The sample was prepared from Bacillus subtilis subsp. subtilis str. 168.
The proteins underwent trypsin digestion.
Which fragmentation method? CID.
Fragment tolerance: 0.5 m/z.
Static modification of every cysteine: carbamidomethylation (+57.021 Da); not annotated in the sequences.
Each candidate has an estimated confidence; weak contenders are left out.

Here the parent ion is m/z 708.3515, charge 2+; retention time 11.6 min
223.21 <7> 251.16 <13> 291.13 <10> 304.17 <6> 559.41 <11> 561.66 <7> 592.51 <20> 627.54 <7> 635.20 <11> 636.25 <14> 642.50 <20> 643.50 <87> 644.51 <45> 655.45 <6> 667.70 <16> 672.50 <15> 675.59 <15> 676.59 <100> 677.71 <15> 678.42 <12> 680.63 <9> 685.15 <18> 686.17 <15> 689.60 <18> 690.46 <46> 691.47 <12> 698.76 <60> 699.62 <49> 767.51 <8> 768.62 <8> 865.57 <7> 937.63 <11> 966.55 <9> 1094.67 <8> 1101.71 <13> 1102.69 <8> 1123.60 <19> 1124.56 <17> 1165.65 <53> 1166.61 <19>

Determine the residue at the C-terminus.
Lysine [K].

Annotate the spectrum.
[(865.57, "y8"), (966.55, "y9 +T"), (1165.65, "y11 +AQ"), (251.16, "b2 +HI"), (680.63, "b6"), (767.51, "b7 +S"), (937.63, "b9 +AV"), (304.17, "b3-H2O"), (223.21, "a2"), (1166.61, "y11 isotope")]

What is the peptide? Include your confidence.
{"HIAQTESAVNAM[Oxidation]K": 0.99}

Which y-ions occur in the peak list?
y8, y9 and y11.

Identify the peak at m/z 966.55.
m/z: 966.55 | Ion: y9 | Description: the last 9 residues (TESAVNAMK), charge 1+

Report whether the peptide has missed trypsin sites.
None.

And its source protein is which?
Protein YxiC (yxiC, P42295), residues 66 to 78.